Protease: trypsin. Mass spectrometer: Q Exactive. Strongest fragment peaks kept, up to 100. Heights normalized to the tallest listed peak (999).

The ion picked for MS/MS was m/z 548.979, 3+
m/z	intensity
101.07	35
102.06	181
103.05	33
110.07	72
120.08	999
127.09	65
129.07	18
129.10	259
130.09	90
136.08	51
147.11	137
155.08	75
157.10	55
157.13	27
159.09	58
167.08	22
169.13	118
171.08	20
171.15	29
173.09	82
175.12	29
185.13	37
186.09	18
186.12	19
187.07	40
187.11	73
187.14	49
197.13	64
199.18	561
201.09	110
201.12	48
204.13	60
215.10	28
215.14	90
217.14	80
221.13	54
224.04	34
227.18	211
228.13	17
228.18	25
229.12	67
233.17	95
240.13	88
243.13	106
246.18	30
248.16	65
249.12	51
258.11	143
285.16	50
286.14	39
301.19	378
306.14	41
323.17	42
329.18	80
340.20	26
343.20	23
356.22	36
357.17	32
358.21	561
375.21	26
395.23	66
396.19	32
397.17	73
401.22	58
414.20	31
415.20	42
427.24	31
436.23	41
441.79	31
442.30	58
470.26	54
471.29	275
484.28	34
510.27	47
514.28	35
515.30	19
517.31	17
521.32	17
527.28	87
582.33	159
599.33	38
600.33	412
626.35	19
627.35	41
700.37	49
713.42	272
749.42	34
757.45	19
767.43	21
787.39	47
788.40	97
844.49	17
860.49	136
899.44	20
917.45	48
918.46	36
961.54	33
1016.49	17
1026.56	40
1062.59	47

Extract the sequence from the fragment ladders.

Precursor (3+) at m/z 548.979: neutral mass 1643.915 Da.

y series | from C-terminus | start H2O + H+ (19.018):
y1 147.11: +128.09 = K
y2 204.13: +57.02 = G
y3 301.19: +97.06 = P
y4 358.21: +57.02 = G
y5 471.29: +113.08 = L/I
y6 600.33: +129.04 = E
y7 713.42: +113.09 = L/I
y8 860.49: +147.07 = F
y9 961.54: +101.05 = T
y10 1062.59: +101.05 = T
How far from the last y ion to MH+? 582.33 = residues left unassigned

Starting from a proton (1.007), the b series reads from the N-terminus:
b2 227.18: +226.17 = maybe L/I + L/I
b? 484.28: +257.10 = possibly A + W, or E + Q

Between the cleavages of b 484.28 and y 1062.59, by the precursor mass: 99.06 = V

What the steps support is {226.17}{257.10}VTTFLELGPGK; they leave the rest open. Any L could be I.

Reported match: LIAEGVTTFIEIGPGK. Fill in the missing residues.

- LI: calculated 226.168, observed 226.17
- AEG: calculated 257.101, observed 257.10
Calculated mass 1643.913 Da; observed 1643.915 Da.

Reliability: firm
Ion assignments: 102.06 immonium E; 120.08 immonium F; 127.09 GP-CO internal; 129.10 y1-H2O; 130.09 y1-NH3; 147.11 y1; 155.08 GP internal; 157.10 GV internal; 157.13 IA-CO internal; 173.09 AE-CO internal; 185.13 IA internal; 186.12 y2-H2O; 187.07 EG internal; 187.11 y2-NH3; 199.18 a2; 201.09 AE internal; 201.12 VT internal; 204.13 y2; 215.14 IE-CO internal; 221.13 TF-CO internal; 227.18 b2; 243.13 IE internal; 249.12 TF internal; 286.14 EGV internal; 301.19 y3; 340.20 y4-H2O; 356.22 IEI internal; 357.17 AEGV internal; 358.21 y4; 471.29 y5; 484.28 b5; 582.33 y6-H2O; 600.33 y6; 713.42 y7; 767.43 b8-H2O; 860.49 y8; 961.54 y9; 1062.59 y10